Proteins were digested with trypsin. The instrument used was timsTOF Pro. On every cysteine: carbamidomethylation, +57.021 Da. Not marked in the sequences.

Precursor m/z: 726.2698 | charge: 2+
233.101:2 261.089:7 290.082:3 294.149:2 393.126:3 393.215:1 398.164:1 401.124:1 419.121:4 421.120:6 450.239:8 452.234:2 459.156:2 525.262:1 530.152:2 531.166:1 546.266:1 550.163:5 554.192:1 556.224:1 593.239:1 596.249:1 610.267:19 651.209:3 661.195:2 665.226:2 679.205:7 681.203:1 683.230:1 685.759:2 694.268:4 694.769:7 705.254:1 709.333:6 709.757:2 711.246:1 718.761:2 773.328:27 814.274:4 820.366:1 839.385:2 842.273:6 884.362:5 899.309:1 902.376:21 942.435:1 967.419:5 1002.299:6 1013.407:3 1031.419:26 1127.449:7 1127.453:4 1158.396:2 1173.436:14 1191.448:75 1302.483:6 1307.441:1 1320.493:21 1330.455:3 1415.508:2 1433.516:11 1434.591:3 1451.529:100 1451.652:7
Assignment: MECEEYCGVM(+15.99)K 0.99
Mods: oxidation on M10 | Calculated monoisotopic mass: 1450.5237 Da | Mass error: +0.9 ppm | Share of listed intensity explained: 87% | Bonds covered: 9 of 10 | Order taken from the database: M10-K11
Matched peaks: 261.089 = b2, 290.082 = int EC, 294.149 = y2, 393.126 = a3, 393.215 = y3, 419.121 = int ECE, 421.120 = b3, 450.239 = y4, 546.266 = y5-CH4SO, 550.163 = b4, 593.239 = y5-NH3, 610.267 = y5, 651.209 = a5, 661.195 = b5-H2O, 679.205 = b5, 694.268 = p-CH4SO++, 694.769 = p-CH4SO++ 13C, 709.333 = y6-CH4SO, 773.328 = y6, 814.274 = a6, 842.273 = b6, 884.362 = y7-H2O, 902.376 = y7, 967.419 = y8-CH4SO, 1002.299 = b7, 1013.407 = y8-H2O, 1031.419 = y8, 1127.449 = y9-CH4SO, 1158.396 = b9, 1173.436 = y9-H2O, 1191.448 = y9, 1302.483 = y10-H2O, 1320.493 = y10, 1451.529 = p